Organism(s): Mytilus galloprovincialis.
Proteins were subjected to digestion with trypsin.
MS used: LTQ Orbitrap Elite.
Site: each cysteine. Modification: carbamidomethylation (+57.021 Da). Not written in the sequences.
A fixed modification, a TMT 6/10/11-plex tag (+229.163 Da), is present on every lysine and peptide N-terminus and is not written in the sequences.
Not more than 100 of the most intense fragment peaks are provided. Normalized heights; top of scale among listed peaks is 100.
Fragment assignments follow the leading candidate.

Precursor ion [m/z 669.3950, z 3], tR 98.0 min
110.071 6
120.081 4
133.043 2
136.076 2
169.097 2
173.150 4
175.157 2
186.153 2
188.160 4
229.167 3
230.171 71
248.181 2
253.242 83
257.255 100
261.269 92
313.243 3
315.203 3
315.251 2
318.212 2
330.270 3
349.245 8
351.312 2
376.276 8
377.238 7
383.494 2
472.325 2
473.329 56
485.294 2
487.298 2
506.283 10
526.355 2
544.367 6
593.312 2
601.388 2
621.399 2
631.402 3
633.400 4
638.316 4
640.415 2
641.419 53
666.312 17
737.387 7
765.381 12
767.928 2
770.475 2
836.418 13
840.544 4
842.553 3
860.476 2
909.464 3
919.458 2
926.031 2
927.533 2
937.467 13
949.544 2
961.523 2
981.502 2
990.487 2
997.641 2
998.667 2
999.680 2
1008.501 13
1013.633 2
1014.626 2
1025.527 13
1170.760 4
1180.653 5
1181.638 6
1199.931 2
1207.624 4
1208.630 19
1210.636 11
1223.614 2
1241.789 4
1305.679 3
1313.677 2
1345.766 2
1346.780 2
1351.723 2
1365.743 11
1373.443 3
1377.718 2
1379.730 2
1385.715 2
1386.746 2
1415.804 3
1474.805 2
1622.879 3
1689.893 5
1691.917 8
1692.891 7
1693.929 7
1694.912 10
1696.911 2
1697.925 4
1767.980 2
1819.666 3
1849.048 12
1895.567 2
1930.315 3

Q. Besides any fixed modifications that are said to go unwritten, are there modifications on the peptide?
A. The answer is no.

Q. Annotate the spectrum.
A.
mz,ion
376.28,y1 +K
473.33,y2 +P
544.37,y3 +A
641.42,y4 +P
1170.76,y7 +TAK
1241.79,y8 +A
621.40,y8^2
377.24,b1 +F
506.28,b2 +E
666.31,b3 +C
765.38,b4 +V
836.42,b5 +A
937.47,b6 +T
1008.50,b7 +A
526.36,y3-18
919.46,b6-18
990.49,b7-18
349.25,a1
638.32,a3
737.39,a4
601.39,int. ATAK
120.08,immonium F
133.04,immonium C(cam)
230.17,whole tag

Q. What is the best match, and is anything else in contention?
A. {"FECVATAKPAPK": "99%"}

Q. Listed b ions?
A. b1, b2, b3, b4, b5, b6 and b7.

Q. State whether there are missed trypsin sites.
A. It has none.

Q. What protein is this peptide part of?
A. Neural cell adhesion molecule (MGAL_10B029499, A0A8B6EE91), residues 232 to 243.

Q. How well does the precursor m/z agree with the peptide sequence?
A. -0.4 ppm, based on a calculated m/z of 669.3952.